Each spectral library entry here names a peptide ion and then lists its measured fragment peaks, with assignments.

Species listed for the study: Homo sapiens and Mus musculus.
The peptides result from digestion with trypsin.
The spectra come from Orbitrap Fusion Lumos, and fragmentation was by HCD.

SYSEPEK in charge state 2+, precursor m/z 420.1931
{147.113, 7} "y1",{156.077, 7},{160.076, 1},{178.053, 2},{178.086, 6},{178.278, 5},{199.108, 3} "internal EP-CO",{210.025, 1},
{216.012, 5},{217.082, 1} "internal SE",{223.108, 100} "a2",{227.103, 10} "internal EP",{251.103, 7} "b2",{258.145, 2} "y2-H2O",{275.125, 2},{276.156, 3} "y2",
{278.154, 1},{286.139, 1} "y5-H2O 2+",{329.024, 54},{337.187, 2},{338.134, 1} "b3",{352.409, 4},{352.610, 3},{352.809, 1},
{355.198, 3} "y3-H2O",{361.546, 1},{361.832, 1},{361.879, 1},{373.208, 58} "y3",{376.677, 1} "y6 2+",{411.188, 1} "precursor-H2O 2+",{436.506, 2},
{440.259, 3},{440.510, 2},{443.178, 1} "internal SEPE",{449.167, 1} "b4-H2O",{466.888, 2},{484.241, 5} "y4-H2O",{502.250, 2} "y4",{542.250, 2},
{571.269, 2} "y5-H2O",{589.282, 52} "y5",{599.266, 2},{734.335, 2} "y6-H2O",{752.344, 5} "y6"
Reliability: 99%

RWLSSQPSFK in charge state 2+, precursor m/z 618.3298
{147.113, 25} "y1",{157.097, 3} "internal PS-CO",{157.109, 5},{159.092, 4} "immonium W",{167.082, 5} "internal PS-H2O",{178.279, 4},{185.092, 6} "internal PS",{201.123, 6} "internal LS",
{218.150, 4},{276.171, 5} "y2-H2O",{294.181, 30} "y2",{314.150, 4} "internal PSF-H2O",{332.161, 2} "internal PSF",{370.696, 7} "b6-H2O 2+",{379.701, 3} "b6 2+",{381.213, 5} "y3",
{428.228, 3} "b7 2+",{449.233, 3},{452.760, 3},{456.272, 7} "b3",{460.256, 6} "y4-H2O",{462.738, 5} "b8-H2O 2+",{471.744, 5} "b8 2+",{478.266, 52} "y4",
{503.753, 3},{504.255, 3},{507.955, 9},{508.289, 9},{543.304, 7} "b4",{588.806, 3},{600.321, 4},{604.349, 4},
{609.325, 22} "precursor-H2O 2+",{609.818, 34} "precursor-NH3 2+",{612.327, 3} "b5-H2O",{630.336, 10} "b5",{647.363, 5},{678.847, 7},{728.380, 2},{730.399, 20} "a6",
{740.382, 3} "b6-H2O",{741.369, 6} "b6-NH3",{758.394, 100} "b6",{780.389, 5} "y7",{832.953, 3},{834.415, 3},{893.471, 3} "y8",{903.513, 2},
{904.514, 4},{905.449, 4},{914.483, 13} "a8",{924.467, 20} "b8-H2O",{925.458, 5} "b8-NH3",{942.478, 48} "b8",{1006.497, 3},{1018.555, 6},
{1044.525, 2},{1061.552, 26} "a9",{1072.518, 3} "b9-NH3",{1079.550, 9} "y9",{1089.546, 35} "b9",{1106.572, 2},{1107.557, 8},{1176.603, 4}
Reliability: 99%

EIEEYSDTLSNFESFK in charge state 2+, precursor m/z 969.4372
{147.113, 13} "y1",{178.282, 10},{197.129, 44},{199.180, 4},{201.123, 6} "internal LS",{215.139, 96} "a2",{225.123, 31} "b2-H2O",{229.118, 5},
{231.098, 9} "internal EE-CO",{241.082, 31} "internal EE-H2O",{243.134, 35} "b2",{259.093, 77} "internal EE",{265.119, 7} "internal EY-CO",{293.114, 10} "internal EY",{294.182, 12} "y2",{300.156, 6},
{326.171, 7},{354.166, 41} "b3-H2O",{372.177, 30} "b3",{381.214, 34} "y3",{400.172, 6},{404.146, 11} "internal EEY-H2O",{422.156, 14} "internal EEY",{455.214, 5},
{473.224, 4} "a4",{474.747, 5},{475.249, 5},{483.209, 26} "b4-H2O",{491.177, 6},{492.246, 7} "y4-H2O",{501.220, 23} "b4",{510.256, 24} "y4",
{600.264, 5},{636.288, 6} "a5",{646.274, 6} "b5-H2O",{657.325, 25} "y5",{664.283, 5} "b5",{689.242, 5},{707.253, 6},{765.343, 4},
{771.368, 25} "y6",{841.380, 4} "y7-NH3",{857.955, 7},{858.399, 75} "y7",{949.380, 5} "b8-H2O",{949.489, 5},{971.483, 37} "y8",{1072.531, 40} "y9",
{1170.545, 6},{1187.557, 45} "y10",{1256.577, 12} "y11-H2O",{1257.578, 15} "y11-H2O 13C",{1274.589, 100} "y11",{1419.643, 5} "y12-H2O",{1420.639, 9} "y12-NH3",{1437.653, 49} "y12",
{1438.655, 72} "y12 13C",{1548.686, 5} "y13-H2O",{1549.685, 9} "y13-H2O 13C",{1566.695, 19} "y13",{1567.697, 36} "y13 13C",{1678.728, 8},{1695.737, 11} "y14",{1696.739, 24}
Reliability: 99%

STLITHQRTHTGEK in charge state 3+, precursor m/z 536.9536
{143.081, 25},{145.310, 4},{147.113, 13} "y1",{151.658, 3},{156.077, 14},{158.655, 4},{161.092, 24} "a2",{171.077, 5} "b2-H2O",
{178.280, 45},{187.144, 10},{189.087, 30} "b2",{199.181, 8},{209.103, 14} "y4-NH3 2+",{209.733, 4},{232.941, 5},{234.996, 4},
{238.718, 5},{239.114, 6} "internal TH",{260.484, 6},{269.125, 5},{275.127, 4},{281.051, 6},{282.051, 8},{284.160, 45} "b3-H2O",
{299.062, 8},{300.063, 16},{302.171, 10} "b3",{312.130, 6},{333.176, 5} "y3",{358.443, 9},{358.693, 10},{367.010, 5},
{434.224, 10} "y4",{465.419, 6},{474.260, 12} "y12 3+",{504.108, 8},{507.944, 7} "y13 3+",{511.929, 9},{512.758, 5},{517.042, 6},
{527.775, 9},{530.950, 7} "precursor-H2O 3+",{544.807, 5},{547.279, 24} "y9 2+",{547.983, 5},{548.548, 5},{571.282, 7} "y5",{588.798, 14} "y10-H2O 2+",
{597.802, 83} "y10 2+",{636.336, 5},{642.991, 6},{645.339, 21} "y11-H2O 2+",{654.344, 100} "y11 2+",{693.366, 6},{701.879, 11} "y12-H2O 2+",{710.887, 86} "y12 2+",
{732.371, 6},{761.912, 7},{763.410, 12} "b7-H2O",{864.454, 12},{956.492, 8} "y8",{1528.089, 6}
Reliability: 90%

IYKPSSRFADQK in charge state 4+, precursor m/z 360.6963
{147.044, 3},{147.113, 13} "y1",{157.097, 5},{169.086, 2},{178.278, 4},{185.092, 3},{191.068, 3},{204.134, 3},
{239.150, 6},{240.134, 8},{247.144, 7},{249.160, 3} "a2",{257.161, 22} "y2-H2O",{258.145, 37} "y2-NH3",{260.197, 2},{261.156, 4},
{275.139, 7},{275.171, 19} "y2",{292.166, 9},{345.846, 2} "y9 3+",{356.712, 2},{381.182, 9},{389.696, 3},{405.220, 3},
{428.225, 4} "internal PSSR",{431.214, 2},{445.229, 2},{462.274, 2},{469.737, 3} "y8 2+",{500.745, 2},{509.259, 6} "y9-H2O 2+",{509.753, 9} "y9-NH3 2+",
{518.264, 57} "y9 2+",{577.272, 3},{582.311, 3} "y10 2+",{599.333, 3},{618.335, 2},{646.330, 5} "internal PSSRFA",{663.356, 2},{664.304, 12},
{689.372, 5},{702.364, 5},{714.861, 3},{715.354, 10},{723.867, 62},{743.345, 4},{744.332, 5},{761.356, 100},
{778.381, 4},{792.360, 2},{834.410, 2} "y7-NH3",{851.434, 4} "y7",{861.418, 2},{872.393, 2},{889.415, 16},{890.406, 8},
{903.429, 3},{906.439, 2},{907.424, 6},{920.454, 2} "y8-H2O",{921.441, 6} "y8-NH3",{938.466, 11} "y8",{948.451, 2},{1035.517, 2} "y9"
Reliability: 99%

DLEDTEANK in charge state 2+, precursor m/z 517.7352
{141.102, 1},{147.113, 3} "y1",{178.053, 2},{178.272, 1},{178.281, 5},{183.113, 4},{201.123, 100} "a2",{201.135, 1},
{215.138, 1} "internal LE-CO",{226.118, 1},{227.066, 1},{229.118, 21} "b2",{231.098, 2} "internal TE",{243.133, 1} "internal LE",{244.130, 1} "y2-NH3",{261.156, 8} "y2",
{315.166, 1} "y3-NH3",{328.114, 3} "internal EDT-H2O",{332.193, 8} "y3",{346.124, 1} "internal EDT",{358.161, 3} "b3",{417.161, 1} "internal DTEA",{439.146, 2},{443.225, 1} "y4-H2O",
{454.262, 1},{457.157, 2},{461.236, 5} "y4",{467.760, 1},{473.188, 1} "b4",{528.194, 1},{544.273, 1} "y5-H2O",{546.202, 1},
{562.283, 12} "y5",{578.759, 3},{643.282, 2},{659.299, 2} "y6-H2O",{677.309, 33} "y6",{788.341, 11} "y7-H2O",{789.333, 3} "y7-NH3",{806.351, 63} "y7",
{833.466, 2},{929.419, 2}
Reliability: 99%